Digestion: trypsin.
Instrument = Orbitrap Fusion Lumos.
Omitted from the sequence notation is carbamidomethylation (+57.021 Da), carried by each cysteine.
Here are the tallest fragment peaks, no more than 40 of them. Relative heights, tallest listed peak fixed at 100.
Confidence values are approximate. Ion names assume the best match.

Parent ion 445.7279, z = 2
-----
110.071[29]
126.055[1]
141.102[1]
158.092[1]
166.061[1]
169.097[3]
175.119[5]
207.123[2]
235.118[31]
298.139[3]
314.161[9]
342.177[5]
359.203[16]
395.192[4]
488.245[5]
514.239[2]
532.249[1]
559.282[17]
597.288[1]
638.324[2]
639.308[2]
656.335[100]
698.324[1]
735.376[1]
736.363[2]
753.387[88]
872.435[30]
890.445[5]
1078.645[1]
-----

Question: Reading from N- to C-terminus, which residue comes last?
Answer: R, arginine.

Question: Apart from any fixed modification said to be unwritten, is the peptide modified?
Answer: Negative.

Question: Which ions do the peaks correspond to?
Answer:
175.119	y1 +R
359.203	y3 +PS
488.245	y4 +E
559.282	y5 +A
656.335	y6 +P
753.387	y7 +P
235.118	b2 +HP
532.249	b5 +PAE
158.092	y1-NH3
342.177	y3-NH3
638.324	y6-H2O
639.308	y6-NH3
735.376	y7-H2O
736.363	y7-NH3
314.161	b3-H2O
514.239	b5-H2O
698.324	b7-H2O
207.123	a2
890.445	p
141.102	internal-PA-CO
169.097	internal-PA
298.139	internal-PAE
395.192	internal-PPAE
110.071	imm. H

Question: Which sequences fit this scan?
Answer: HPPAEPSR
Confidence: 99%

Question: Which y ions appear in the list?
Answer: y1, y3, y4, y5, y6 and y7.

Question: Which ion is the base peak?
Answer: The ion y6 gives the peak at m/z 656.335; it corresponds to the last 6 residues (PAEPSR), charge 1+.

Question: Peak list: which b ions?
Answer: b2 and b5.